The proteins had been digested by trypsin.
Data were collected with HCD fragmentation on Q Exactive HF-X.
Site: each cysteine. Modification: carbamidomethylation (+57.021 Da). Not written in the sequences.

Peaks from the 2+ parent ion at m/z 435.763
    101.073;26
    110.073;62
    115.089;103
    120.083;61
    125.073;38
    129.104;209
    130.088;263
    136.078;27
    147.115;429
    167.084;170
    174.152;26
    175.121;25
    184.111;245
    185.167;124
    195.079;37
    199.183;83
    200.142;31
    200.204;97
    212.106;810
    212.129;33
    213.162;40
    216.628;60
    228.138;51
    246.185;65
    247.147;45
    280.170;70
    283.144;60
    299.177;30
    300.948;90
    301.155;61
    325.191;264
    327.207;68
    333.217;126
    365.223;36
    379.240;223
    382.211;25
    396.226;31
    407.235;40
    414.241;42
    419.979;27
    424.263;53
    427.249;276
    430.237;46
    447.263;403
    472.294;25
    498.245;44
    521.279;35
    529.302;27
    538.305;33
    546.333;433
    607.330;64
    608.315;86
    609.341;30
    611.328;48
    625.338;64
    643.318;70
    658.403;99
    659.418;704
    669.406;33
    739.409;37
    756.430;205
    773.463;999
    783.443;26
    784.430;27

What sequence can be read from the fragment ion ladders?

The 2+ precursor at m/z 435.763 corresponds to a neutral mass of 869.511 Da.

y-ion ladder, read starting at the C-terminus, from H2O plus a proton (19.018):
y1 147.115: +128.097 = K
y2 246.185: +99.070 = V
y3 333.217: +87.032 = S
y4 447.263: +114.046 = N
y5 546.333: +99.070 = V
y6 659.418: +113.085 = L/I
y7 773.463: +114.045 = N
Remainder from the last y ion to MH+: 97.06 = P

b ladder from the N-terminus, baseline proton = 1.007:
b2 212.106: +211.099 = a gap that fits N + P (order open)
b3 325.191: +113.085 = L/I
b4 424.263: +99.072 = V
b5 538.305: +114.042 = N
b6 625.338: +87.033 = S
The gap from the last b ion to the whole peptide (MH+, less water) is 227.17, which corresponds to a gap that fits K + V (order open)

The peptide in the match is PNLVNSVK, at 869.497 Da by calculation. The mass differences alone cannot distinguish L from I.

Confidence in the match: 99%
Peak assignments: 773.463: y7+ | 212.106: b2+ | 659.418: y6+ | 546.333: y5+ | 147.115: y1+ | 447.263: y4+ | 427.249: precursor-NH3++ | 325.191: b3+ | 130.088: y1-NH3+ | 184.111: a2+ | 129.104: y1-H2O+ | 756.430: y7-NH3+ | 333.217: y3+ | 185.167: internal LV-CO | 608.315: b6-NH3+ | 327.207: internal NLV | 246.185: y2+ | 625.338: b6+ | 607.330: b6-H2O+ | 301.155: internal VNS | 283.144: internal VNS-H2O | 424.263: b4+ | 228.138: internal NL | 430.237: y4-NH3+ | 414.241: internal LVNS | 407.235: b4-NH3+ | 213.162: internal LV | 195.079: b2-NH3+ | 521.279: b5-NH3+ | 538.305: b5+ | 200.142: internal NL-CO | 529.302: y5-NH3+